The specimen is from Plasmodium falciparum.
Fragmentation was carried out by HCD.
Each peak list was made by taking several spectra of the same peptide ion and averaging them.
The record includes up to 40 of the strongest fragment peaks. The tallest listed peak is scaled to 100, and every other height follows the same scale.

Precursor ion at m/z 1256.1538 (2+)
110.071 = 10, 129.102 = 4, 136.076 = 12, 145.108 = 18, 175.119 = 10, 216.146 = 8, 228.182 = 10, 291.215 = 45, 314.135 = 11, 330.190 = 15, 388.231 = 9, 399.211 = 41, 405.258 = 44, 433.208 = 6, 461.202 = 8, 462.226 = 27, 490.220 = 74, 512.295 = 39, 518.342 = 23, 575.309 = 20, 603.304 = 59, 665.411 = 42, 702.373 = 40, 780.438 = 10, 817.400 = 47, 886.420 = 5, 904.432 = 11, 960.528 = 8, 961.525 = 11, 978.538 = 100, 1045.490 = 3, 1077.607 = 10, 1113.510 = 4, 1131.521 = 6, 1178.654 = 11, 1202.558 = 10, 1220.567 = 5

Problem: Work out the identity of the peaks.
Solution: 291.215 is y1, 405.258 is y2, 518.342 is y3, 665.411 is y4, 780.438 is y5, 978.538 is y7, 1077.607 is y8, 1178.654 is y9, 216.146 is b1, 330.190 is b2, 490.220 is b3, 603.304 is b4, 702.373 is b5, 817.400 is b6, 904.432 is b7, 1220.567 is b11, 388.231 is y2-NH3, 960.528 is y7-H2O, 886.420 is b7-H2O, 1131.521 is b10-H2O, 1202.558 is b11-H2O, 462.226 is a3, 575.309 is a4, 314.135 is internal-PTD, 461.202 is internal-PTDF, 145.108 is intact tag

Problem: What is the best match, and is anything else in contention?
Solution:
1. [iTRAQ4plex]-ANC[Carbamidomethyl]IVDSGTSAITVPTDFLNK[iTRAQ4plex] (secure, 99%)

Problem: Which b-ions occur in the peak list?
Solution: b1, b2, b3, b4, b5, b6, b7 and b11.

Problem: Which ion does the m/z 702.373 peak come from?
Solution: Identity of m/z 702.373: b5 - the first 5 residues (ANCIV), charge 1+.

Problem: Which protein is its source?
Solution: Plasmepsin II (PMII, Q8I6V3), residues 333 to 353.

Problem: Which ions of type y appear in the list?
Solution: y1, y2, y3, y4, y5, y7, y8 and y9.